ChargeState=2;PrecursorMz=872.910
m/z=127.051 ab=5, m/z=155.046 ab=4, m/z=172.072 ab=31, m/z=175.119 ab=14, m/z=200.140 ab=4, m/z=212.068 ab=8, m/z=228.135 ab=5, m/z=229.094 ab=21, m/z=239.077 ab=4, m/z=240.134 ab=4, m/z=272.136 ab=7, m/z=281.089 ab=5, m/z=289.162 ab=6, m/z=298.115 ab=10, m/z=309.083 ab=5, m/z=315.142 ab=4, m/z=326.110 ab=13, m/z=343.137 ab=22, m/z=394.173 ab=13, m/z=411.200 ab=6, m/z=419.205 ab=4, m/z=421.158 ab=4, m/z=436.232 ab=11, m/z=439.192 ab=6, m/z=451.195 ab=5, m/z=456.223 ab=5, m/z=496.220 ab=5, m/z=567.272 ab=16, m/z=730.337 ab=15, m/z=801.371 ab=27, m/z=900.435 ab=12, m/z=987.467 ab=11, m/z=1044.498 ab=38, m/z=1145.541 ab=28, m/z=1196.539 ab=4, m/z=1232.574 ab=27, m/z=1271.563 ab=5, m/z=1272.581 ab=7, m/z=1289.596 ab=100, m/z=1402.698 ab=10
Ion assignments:
* 175.119 = y1 +R
* 289.162 = y2 +N
* 436.232 = y3 +F
* 567.272 = y4 +M
* 730.337 = y5 +Y
* 801.371 = y6 +A
* 900.435 = y7 +V
* 987.467 = y8 +S
* 1044.498 = y9 +G
* 1145.541 = y10 +T
* 1232.574 = y11 +S
* 1289.596 = y12 +G
* 172.072 = b2 +NG
* 229.094 = b3 +G
* 343.137 = b4 +N
* 456.223 = b5 +L
* 272.136 = y2-NH3
* 419.205 = y3-NH3
* 1272.581 = y12-NH3
* 155.046 = b2-NH3
* 212.068 = b3-NH3
* 326.110 = b4-NH3
* 439.192 = b5-NH3
* 496.220 = b6-NH3
* 315.142 = a4
* 200.140 = internal NL-CO
* 228.135 = internal NL
Hits:
1) NGGNLGSTGSVAYMFNR 99%
Elemental formula: C73H113N23O25S | Backbone bonds with an ion: 15 of 16 | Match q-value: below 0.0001 | Precursor neutral mass: 1743.805 Da

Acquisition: The enzyme used for digestion was trypsin. Acquisition was done on Q Exactive.